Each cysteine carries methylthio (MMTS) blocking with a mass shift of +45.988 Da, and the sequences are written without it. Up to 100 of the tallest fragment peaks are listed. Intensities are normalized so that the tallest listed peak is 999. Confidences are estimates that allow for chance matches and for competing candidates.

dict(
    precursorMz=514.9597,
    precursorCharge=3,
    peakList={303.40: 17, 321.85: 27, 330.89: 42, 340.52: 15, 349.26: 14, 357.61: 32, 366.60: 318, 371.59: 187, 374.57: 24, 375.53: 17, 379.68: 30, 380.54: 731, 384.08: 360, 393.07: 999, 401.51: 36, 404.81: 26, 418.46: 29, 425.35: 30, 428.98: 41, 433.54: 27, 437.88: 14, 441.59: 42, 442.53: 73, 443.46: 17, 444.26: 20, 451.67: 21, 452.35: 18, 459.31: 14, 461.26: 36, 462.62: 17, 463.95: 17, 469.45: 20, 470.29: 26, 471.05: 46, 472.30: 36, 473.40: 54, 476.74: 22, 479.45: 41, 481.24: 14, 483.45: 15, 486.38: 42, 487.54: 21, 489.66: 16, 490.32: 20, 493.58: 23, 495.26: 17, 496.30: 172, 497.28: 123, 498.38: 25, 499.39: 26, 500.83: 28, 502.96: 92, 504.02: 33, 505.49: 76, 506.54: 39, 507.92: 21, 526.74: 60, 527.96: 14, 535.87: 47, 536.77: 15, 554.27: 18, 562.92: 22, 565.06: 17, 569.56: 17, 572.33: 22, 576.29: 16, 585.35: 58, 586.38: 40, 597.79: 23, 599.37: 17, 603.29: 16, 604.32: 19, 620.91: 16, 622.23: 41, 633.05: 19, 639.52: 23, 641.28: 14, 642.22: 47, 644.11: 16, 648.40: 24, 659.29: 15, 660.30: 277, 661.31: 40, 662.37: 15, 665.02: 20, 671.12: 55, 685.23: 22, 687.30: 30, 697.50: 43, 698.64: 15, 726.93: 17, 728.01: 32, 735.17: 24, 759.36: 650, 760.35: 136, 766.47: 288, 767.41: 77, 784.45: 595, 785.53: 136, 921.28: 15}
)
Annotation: 473.40: y4+ | 784.45: y7+ | 393.07: y7++ | 660.30: b6+ | 759.36: b7+ | 380.54: b7++ | 766.47: y7-H2O+ | 496.30: b5-NH3+ | 371.59: b7-H2O++ or b7-NH3++ | 661.31: b6+ 13C | 760.35: b7+ 13C | 767.41: y7-H2O+ 13C | 785.53: y7+ 13C
Best match: DRGPSFVPTIVLNK
How sure: very strong
PTMs: none | Elemental formula: C70H115N19O20 | Monoisotopic mass: 1541.8566 Da | Share of listed intensity explained: 58% | Source protein: Gamma-interferon inducible lysosomal thiol reductase (BEMITA_LOCUS7291, A0A9P0F518) | Precursor neutral mass: 1541.857 Da | Stretches of unproven order: D1-F6, P8-I10, V11-K14

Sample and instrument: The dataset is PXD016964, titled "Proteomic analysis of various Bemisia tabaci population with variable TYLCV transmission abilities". The biological material was derived from Bemisia tabaci. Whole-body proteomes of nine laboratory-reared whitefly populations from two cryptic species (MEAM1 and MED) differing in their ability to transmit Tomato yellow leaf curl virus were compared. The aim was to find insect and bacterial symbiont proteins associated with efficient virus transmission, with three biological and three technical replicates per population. The peptides result from digestion with trypsin. Instrument: LTQ Orbitrap Velos. The fragment scans are low resolution (about ±0.5 m/z).